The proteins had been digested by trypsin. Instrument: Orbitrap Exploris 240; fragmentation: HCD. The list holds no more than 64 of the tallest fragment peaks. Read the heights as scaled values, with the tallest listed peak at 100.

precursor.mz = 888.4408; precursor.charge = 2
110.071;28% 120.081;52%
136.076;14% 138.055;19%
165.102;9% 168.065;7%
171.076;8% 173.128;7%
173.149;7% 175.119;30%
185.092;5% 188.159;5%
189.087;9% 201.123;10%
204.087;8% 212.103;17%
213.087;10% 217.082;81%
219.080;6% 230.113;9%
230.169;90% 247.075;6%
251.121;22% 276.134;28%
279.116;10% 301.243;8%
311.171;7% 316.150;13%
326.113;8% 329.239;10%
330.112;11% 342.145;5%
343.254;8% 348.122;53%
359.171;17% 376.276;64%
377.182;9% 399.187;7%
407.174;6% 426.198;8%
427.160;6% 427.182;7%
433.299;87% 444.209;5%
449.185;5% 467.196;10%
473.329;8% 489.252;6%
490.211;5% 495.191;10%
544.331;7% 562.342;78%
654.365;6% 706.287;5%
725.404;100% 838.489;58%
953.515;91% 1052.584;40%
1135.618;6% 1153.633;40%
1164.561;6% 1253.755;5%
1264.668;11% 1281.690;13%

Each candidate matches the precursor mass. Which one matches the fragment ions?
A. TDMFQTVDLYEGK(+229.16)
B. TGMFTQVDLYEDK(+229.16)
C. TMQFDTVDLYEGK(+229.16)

Choose A, TDMFQTVDLYEGK(+229.16). b and y ions matched: 12 for A, 1 for B and 8 for C.

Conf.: 99%
Matched peaks: immonium F at 120.081; immonium Y at 136.076; int TV-CO at 173.128; a2+ at 189.087; int TV at 201.123; int QT-H2O at 212.103; b2+ at 217.082; int DM-CO at 219.080; int QT at 230.113; tag ion at 230.169; int DM at 247.075; int MF-CO at 251.121; int FQ at 276.134; int MF at 279.116; int TVD at 316.150; b3-H2O+ at 330.112; b3+ at 348.122; int FQT-H2O at 359.171; y1+ at 376.276; int FQT at 377.182; int MFQ at 407.174; y2+ at 433.299; int QTVD at 444.209; a4+ at 467.196; b4+ at 495.191; y3-H2O+ at 544.331; y3+ at 562.342; b6-H2O+ at 706.287; y4+ at 725.404; y5+ at 838.489; y6+ at 953.515; y7+ at 1052.584; y8-H2O+ at 1135.618; y8+ at 1153.633; y9-NH3+ at 1264.668; y9+ at 1281.690